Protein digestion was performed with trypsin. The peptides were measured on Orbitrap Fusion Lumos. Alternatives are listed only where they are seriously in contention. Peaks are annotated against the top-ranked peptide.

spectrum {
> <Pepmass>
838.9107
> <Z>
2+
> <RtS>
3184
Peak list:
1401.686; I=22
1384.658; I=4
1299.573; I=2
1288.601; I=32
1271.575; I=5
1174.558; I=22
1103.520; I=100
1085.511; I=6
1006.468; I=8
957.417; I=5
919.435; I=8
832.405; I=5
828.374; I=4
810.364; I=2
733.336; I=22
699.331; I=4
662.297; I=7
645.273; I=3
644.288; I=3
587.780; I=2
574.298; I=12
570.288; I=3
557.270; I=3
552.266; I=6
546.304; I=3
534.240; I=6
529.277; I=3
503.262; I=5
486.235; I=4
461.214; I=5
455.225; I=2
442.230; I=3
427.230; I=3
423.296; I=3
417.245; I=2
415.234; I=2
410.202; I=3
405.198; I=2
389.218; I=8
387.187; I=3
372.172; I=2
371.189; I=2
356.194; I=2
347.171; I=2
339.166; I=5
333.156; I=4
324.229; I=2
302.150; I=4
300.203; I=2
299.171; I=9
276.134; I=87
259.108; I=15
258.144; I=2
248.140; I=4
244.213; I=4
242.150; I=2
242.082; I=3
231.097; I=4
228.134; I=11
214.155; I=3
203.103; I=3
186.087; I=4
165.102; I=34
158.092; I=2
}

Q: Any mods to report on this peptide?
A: No modifications to list.

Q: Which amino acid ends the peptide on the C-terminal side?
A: Lysine [K].

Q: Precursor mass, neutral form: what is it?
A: Using (m/z − 1.00728) × 2, the mass is 1675.807 Da.

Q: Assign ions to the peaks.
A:
- 405.198: y3
- 534.240: y4
- 662.297: y5
- 733.336: y6
- 832.405: y7
- 919.435: y8
- 1006.468: y9
- 1103.520: y10
- 552.266: y10++
- 1174.558: y11
- 587.780: y11++
- 1288.601: y12
- 276.134: b2
- 389.218: b3
- 503.262: b4
- 574.298: b5
- 258.144: y2-H2O
- 387.187: y3-H2O
- 644.288: y5-H2O
- 645.273: y5-NH3
- 1085.511: y10-H2O
- 1271.575: y12-NH3
- 259.108: b2-NH3
- 486.235: b4-NH3
- 557.270: b5-NH3
- 248.140: a2
- 546.304: a5
- 158.092: NA-CO internal
- 186.087: NA internal
- 214.155: QI-CO internal
- 228.134: IN internal
- 242.150: QI internal
- 299.171: INA internal
- 356.194: QIN internal
- 371.189: PSSV internal
- 427.230: QINA internal
- 442.230: PSSVA internal
- 570.288: PSSVAQ internal

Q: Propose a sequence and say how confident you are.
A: FQINAPSSVAQEEEK, secure, 99%

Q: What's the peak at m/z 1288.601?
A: The signal at m/z 1288.601 corresponds to y12, namely the last 12 residues (NAPSSVAQEEEK), charge 1+.

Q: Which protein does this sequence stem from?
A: Myosin heavy chain (EHI_110180, C4LU72), residues 1675 to 1689.

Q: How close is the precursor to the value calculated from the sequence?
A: m/z (calc) = 838.9099; error = +0.9 ppm.